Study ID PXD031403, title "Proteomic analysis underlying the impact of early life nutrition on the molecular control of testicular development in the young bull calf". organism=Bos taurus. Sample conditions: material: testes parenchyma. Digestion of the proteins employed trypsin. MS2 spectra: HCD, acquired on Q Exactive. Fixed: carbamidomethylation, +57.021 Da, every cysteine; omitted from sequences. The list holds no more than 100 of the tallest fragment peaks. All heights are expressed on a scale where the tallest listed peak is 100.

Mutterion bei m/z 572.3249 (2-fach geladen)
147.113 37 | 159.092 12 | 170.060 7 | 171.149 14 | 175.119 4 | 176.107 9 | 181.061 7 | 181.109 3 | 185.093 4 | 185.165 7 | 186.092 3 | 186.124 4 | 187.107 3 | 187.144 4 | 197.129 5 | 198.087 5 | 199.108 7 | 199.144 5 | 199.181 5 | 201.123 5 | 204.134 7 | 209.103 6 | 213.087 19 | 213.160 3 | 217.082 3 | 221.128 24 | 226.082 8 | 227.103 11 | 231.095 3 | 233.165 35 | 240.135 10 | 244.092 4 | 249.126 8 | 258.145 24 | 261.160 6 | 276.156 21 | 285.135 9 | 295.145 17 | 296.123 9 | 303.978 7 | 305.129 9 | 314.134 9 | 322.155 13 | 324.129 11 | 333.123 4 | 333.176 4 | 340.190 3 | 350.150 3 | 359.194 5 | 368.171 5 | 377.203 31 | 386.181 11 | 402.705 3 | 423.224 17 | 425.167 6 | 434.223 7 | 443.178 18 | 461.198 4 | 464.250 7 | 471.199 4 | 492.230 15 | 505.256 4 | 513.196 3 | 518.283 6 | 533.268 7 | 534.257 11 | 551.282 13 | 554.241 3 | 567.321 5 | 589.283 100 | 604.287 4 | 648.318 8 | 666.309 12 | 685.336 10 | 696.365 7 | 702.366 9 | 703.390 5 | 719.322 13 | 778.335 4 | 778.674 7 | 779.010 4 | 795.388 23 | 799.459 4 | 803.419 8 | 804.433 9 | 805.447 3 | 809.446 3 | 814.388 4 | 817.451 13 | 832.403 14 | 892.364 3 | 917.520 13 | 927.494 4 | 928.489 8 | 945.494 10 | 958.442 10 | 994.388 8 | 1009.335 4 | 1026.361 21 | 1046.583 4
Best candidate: VVQWLLEEK (0.99)
Modifications: none; Formula: C54H86N12O15; Calculated monoisotopic mass: 1142.6336 Da; Precursor mass error: +1.5 ppm; Protein: Activating transcription factor 7 interacting protein (ATF7IP, A0A3Q1M7L9); Protein's organism: Bos taurus; Residues whose order the peaks leave open: W4-L5, L6-E7
Explained peaks:
y1	147.113
immonium W	159.092
a2	171.149
b2	199.144
y2-H2O	258.145
y2	276.156
y7-H2O^2	464.250
y4	518.283
y6	817.451
y7-H2O	927.494
Likely interfering peptide: WYFDVTEGK/2 at m/z 572.77, with y2 204.134, y3 333.176, b2 350.150, y4 434.223, y6 648.318, y7 795.388